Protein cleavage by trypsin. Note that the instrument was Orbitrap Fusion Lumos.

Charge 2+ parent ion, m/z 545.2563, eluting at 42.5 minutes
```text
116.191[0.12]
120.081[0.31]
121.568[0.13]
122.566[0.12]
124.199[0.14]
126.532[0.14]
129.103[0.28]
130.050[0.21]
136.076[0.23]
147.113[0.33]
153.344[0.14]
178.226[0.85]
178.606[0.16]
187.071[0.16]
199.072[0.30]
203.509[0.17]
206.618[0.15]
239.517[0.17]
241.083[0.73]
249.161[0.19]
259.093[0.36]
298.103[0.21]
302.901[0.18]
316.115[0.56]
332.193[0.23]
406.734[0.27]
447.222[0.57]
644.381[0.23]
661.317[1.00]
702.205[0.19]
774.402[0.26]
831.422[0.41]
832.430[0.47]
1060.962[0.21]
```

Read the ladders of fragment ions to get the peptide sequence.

Precursor m/z = 545.2563, charge = 2+, neutral mass = 1088.498 Da.

y ladder (C-terminus first), start = water + proton (19.018):
y1 147.113: +128.095 = K
y3 332.193: +185.080 = possibly A + N, or G + Q
y4 447.222: +115.029 = D
y6 661.317: +214.095 = possibly D + V
y7 774.402: +113.085 = L/I
y8 831.422: +57.020 = G
MH+ - last y ion: 258.08 = a mass that would fit E + E

b fragments, read from the N-terminus, starting with one proton (1.007):
b1 130.050: +129.043 = a mass that would fit E
b2 259.093: +129.043 = E
b3 316.115: +57.022 = G

These singly charged ions give only part of the sequence: <gap 129.043>EGL<gap 214.095>D<gap 185.080>K. Mass does not tell L from I, so L stands for either.

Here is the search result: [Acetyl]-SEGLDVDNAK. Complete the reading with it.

129.043: [Acetyl]-S, 129.043 by calculation
214.095: DV, 214.095 by calculation
185.080: NA, 185.080 by calculation
Whole peptide: calculated 1088.499 Da, measured 1088.498.

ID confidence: near certain
Fragment ions: 147.113 -> y1 +K, 332.193 -> y3 +NA, 447.222 -> y4 +D, 661.317 -> y6 +DV, 774.402 -> y7 +L, 831.422 -> y8 +G, 130.050 -> b1 +[Acetyl]-S, 259.093 -> b2 +E, 316.115 -> b3 +G, 129.103 -> y1-H2O, 241.083 -> b2-H2O, 298.103 -> b3-H2O, 187.071 -> internal-EG